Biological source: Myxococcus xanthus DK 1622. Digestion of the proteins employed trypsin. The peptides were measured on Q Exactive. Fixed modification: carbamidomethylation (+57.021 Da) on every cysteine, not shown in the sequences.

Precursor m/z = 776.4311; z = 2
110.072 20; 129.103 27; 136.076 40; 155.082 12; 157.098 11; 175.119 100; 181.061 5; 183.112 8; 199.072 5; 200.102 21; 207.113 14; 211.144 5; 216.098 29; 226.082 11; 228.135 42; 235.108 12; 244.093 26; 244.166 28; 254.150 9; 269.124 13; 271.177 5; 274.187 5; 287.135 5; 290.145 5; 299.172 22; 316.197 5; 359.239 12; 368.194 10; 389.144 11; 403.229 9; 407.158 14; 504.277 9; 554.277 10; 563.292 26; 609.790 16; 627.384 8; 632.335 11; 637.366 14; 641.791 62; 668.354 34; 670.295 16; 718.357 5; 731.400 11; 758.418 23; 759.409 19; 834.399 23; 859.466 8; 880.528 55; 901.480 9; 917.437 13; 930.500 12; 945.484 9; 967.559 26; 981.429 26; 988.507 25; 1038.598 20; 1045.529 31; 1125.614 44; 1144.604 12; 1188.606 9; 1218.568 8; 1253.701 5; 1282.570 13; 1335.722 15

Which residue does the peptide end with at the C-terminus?
K (lysine).

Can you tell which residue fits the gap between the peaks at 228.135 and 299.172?
Taking the difference yields 71.037, in agreement with alanine (A), residue mass 71.037.

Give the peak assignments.
y2+ = 244.166, y6+ = 627.384, y9+ = 880.528, y10+ = 967.559, y11+ = 1038.598, b3+ = 228.135, b4+ = 299.172, y1-H2O+ = 129.103, a4+ = 271.177, internal PGV = 254.150, internal AQS-H2O = 269.124, internal AQS = 287.135, internal AAQP = 368.194

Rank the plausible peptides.
AGVAQSASPGVLAAQPK (0.99)

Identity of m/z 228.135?
What appears at m/z 228.135 is b3+, namely the first 3 residues (AGV), charge 1+.